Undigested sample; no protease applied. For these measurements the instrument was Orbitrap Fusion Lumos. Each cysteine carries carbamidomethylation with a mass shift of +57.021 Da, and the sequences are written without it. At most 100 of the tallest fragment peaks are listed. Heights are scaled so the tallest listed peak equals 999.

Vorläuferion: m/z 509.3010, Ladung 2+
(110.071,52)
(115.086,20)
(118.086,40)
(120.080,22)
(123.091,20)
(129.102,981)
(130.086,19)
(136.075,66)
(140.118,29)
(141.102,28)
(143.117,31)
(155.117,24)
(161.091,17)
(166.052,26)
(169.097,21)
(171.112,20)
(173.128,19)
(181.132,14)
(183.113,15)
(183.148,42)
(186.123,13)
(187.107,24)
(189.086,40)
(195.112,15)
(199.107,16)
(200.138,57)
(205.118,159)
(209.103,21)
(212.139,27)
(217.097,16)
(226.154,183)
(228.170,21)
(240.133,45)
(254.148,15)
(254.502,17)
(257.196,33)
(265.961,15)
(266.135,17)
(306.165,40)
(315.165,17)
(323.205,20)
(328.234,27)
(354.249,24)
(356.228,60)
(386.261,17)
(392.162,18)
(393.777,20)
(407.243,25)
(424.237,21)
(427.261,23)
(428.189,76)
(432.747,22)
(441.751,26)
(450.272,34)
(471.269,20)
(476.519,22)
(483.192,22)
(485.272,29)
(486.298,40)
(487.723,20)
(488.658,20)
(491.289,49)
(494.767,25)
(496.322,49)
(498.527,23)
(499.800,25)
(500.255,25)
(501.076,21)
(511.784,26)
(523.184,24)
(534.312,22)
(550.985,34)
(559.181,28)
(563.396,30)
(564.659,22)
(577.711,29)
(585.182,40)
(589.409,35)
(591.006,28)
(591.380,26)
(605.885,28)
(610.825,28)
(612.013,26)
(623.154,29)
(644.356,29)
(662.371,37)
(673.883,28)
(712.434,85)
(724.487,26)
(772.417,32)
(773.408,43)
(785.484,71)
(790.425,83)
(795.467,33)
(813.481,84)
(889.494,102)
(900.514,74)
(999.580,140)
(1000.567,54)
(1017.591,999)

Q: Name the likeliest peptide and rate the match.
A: KVQKEVTSV
Confidence: very high, 99%

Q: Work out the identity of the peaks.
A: y1 at 118.09 | y2-H2O at 187.11 | y2 at 205.12 | b2 at 228.17 | y3 at 306.17 | a3 at 328.23 | b3 at 356.23 | b7²⁺ at 407.24 | b8-H2O²⁺ at 441.75 | y6-H2O at 644.36 | y6 at 662.37 | b6 at 712.43 | y7-H2O at 772.42 | y7-NH3 at 773.41 | a7 at 785.48 | y7 at 790.43 | b7-H2O at 795.47 | b7 at 813.48 | y8 at 889.49 | b8 at 900.51 | precursor at 1017.59

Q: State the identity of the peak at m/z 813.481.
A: Peak m/z 813.481 -> b7: the first 7 residues (KVQKEVT), charge 1+.

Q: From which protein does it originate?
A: Sorting nexin-14 (SNX14, Q9Y5W7, Homo sapiens), residues 934 to 942.

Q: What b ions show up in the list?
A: b2, b3, b6, b7 and b8.

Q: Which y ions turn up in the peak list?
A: y1, y2, y3, y6, y7 and y8.